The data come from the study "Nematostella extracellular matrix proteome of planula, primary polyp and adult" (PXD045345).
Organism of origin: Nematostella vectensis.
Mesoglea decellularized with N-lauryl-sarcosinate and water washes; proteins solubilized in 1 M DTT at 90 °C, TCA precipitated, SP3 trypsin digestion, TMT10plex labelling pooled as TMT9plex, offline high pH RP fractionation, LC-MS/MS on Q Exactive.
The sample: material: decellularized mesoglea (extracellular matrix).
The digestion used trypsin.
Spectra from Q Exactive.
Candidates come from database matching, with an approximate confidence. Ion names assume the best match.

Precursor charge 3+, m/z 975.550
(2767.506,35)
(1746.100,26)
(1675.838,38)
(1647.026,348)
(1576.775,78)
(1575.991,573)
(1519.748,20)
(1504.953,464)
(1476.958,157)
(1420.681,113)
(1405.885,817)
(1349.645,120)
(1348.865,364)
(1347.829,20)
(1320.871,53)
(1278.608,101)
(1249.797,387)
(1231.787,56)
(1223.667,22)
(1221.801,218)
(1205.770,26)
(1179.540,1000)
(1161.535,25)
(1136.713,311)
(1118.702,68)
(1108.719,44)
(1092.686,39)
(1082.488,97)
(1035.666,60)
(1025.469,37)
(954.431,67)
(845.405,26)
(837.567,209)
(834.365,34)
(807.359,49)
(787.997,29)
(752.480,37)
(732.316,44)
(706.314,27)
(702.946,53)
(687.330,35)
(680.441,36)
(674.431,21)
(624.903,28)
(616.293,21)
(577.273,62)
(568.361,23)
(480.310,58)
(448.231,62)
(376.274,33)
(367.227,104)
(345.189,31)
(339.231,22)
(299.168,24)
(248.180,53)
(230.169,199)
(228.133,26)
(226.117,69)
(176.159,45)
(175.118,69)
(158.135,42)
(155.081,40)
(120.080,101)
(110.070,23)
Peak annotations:
175.118 → y1+
448.231 → y3+
577.273 → y4+
706.314 → y5+
807.359 → y6+
954.431 → y7+
1025.469 → y8+
1082.488 → y9+
1179.540 → y10+
1278.608 → y11+
1349.645 → y12+
1420.681 → y13+
1519.748 → y14+
1576.775 → y15+
1675.838 → y16+
367.227 → b1+
480.310 → b2+
837.567 → b3+
1035.666 → b5+
1136.713 → b6+
1249.797 → b7+
1348.865 → b8+
1405.885 → b9+
1504.953 → b10+
1575.991 → b11+
1647.026 → b12+
1746.100 → b13+
1161.535 → y10-H2O+
1118.702 → b6-H2O+
1231.787 → b7-H2O+
339.231 → a1+
1108.719 → a6+
1221.801 → a7+
1320.871 → a8+
1476.958 → a10+
155.081 → int PG
226.117 → int PGA
228.133 → int GVA
299.168 → int GVAA
110.070 → immonium H
120.080 → immonium F
230.169 → whole tag
Candidate sequences:
* (+229.16)-HIK(+229.16)PTTIVGVAAVPGAFTEEIC(+57.02)R - 99%
Mods: a TMT 6/10/11-plex tag on the N-terminus, a TMT 6/10/11-plex tag on K3 and carbamidomethylation on C22
Elemental formula: C126[13C]8H220N32[15N]2O36S
Calculated mass: 2923.6359 Da
Backbone bonds with an ion: 20 of 22
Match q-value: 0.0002
Observed mass: 2923.628 Da
Stretches of unproven order: P4-T5, I21-C22